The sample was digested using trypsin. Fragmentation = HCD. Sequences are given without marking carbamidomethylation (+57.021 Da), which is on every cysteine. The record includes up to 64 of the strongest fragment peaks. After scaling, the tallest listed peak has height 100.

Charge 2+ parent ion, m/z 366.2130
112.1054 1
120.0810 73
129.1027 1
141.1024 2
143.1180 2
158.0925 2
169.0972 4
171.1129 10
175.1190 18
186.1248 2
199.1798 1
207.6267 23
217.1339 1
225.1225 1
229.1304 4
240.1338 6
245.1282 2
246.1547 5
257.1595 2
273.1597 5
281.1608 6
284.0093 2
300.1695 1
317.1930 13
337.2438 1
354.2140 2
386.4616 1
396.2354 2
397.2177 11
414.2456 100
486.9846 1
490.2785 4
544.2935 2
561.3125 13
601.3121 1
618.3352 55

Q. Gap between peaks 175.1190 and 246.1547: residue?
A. Gap: 71.0357 | Match: alanine (A) | Residue mass: 71.0371

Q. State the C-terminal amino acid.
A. It is arginine (R).

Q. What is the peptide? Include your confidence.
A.
1) IGFPAAR (confidence 0.99)

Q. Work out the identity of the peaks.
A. 120.0810 Imm-F, 141.1024 int(PA-CO), 143.1180 a2, 158.0925 y1-NH3, 169.0972 int(PA), 171.1129 b2, 175.1190 y1, 207.6267 y4 2+, 217.1339 int(FP-CO), 229.1304 y2-NH3, 240.1338 int(PAA), 245.1282 int(FP), 246.1547 y2, 281.1608 y5 2+, 300.1695 b3-H2O, 317.1930 y3, 396.2354 y4-H2O, 414.2456 y4, 561.3125 y5, 601.3121 y6-NH3, 618.3352 y6

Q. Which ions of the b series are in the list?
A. b2.

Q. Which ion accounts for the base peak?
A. m/z 414.2456 is due to y4, that is, the last 4 residues (PAAR), charge 1+.

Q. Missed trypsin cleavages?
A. None present.